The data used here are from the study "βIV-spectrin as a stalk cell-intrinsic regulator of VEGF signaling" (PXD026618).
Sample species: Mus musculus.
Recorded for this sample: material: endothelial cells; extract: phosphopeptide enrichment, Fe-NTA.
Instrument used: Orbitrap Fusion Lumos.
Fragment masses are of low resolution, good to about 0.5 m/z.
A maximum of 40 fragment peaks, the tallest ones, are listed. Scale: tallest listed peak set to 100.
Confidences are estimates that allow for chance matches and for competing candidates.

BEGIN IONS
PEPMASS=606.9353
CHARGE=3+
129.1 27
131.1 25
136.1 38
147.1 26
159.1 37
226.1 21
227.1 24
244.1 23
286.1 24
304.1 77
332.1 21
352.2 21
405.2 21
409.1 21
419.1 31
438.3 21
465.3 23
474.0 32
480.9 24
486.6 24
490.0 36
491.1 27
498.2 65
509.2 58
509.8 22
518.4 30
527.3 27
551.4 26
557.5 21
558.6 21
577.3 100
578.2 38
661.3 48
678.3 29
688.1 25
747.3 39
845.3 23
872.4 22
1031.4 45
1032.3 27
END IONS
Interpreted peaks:
129.1,a(1)
136.1,imm Y
286.1,b(2)
304.1,y(2)
419.1,y(3)
490.0,y(4)
498.2,b(4)
577.3,y(5)
578.2,y(5) iso1
661.3,b(5) or y(11)²⁺
747.3,y(7)
845.3,b(7)-H3PO4
1031.4,b(9)-H3PO4
1032.3,b(9)-H3PO4 iso1
Possible identities:
- REVLYDS(ph)EGLSADER (almost certain)
Elemental formula: C72H116N21O32P
Matched intensity: 48%
Protein: Splicing factor, arginine/serine-rich 19 (Scaf1, Q5U4C3)
Residues: 685-699
Taxon: Mus musculus
Order taken from the database: R1-E2, V3-L4, Y5-E8, G9-L10, E14-R15